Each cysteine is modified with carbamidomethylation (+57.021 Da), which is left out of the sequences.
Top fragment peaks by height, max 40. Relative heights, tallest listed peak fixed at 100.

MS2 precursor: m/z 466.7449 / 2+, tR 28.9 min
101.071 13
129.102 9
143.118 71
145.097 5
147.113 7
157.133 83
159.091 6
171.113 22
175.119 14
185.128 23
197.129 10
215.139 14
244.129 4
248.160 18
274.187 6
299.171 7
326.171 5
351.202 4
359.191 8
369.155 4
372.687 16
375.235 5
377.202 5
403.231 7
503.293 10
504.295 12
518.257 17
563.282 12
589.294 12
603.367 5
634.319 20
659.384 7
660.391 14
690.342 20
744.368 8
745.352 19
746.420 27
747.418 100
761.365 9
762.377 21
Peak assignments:
y1 +K	147.113
y2 +T	248.160
y3 +E	377.202
y4 +W	563.282
y5 +A	634.319
y6 +Q	762.377
b2 +AV	171.113
b3 +Q	299.171
y1-H2O	129.102
y3-H2O	359.191
y6-H2O	744.368
y6-NH3	745.352
y6-H2O^2	372.687
a2	143.118
imm. Q	101.071
imm. W	159.091
Top candidate: AVQAWETK (0.99)
Chemical formula: C42H65N11O13
Explained intensity: 39%
Cleavages seen: 6 of 7
Order taken from the database: A1-V2

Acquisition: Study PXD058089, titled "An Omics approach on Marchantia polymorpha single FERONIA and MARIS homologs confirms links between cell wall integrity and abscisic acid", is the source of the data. The sample was sourced from Marchantia polymorpha. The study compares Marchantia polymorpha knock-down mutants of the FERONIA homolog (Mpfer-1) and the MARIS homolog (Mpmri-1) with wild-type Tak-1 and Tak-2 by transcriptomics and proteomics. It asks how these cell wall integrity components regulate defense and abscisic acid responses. Sample conditions: run type: fraction series; material: thallus with rhizoids; pooled conditions: Tak-1, Tak-2, Mpfer-1, Mpmri-1; extract: strong cation exchange fractionation; fraction: SCX fraction 5. Proteins were subjected to digestion with trypsin. The instrument in this experiment was Q Exactive Plus; ions were fragmented by HCD.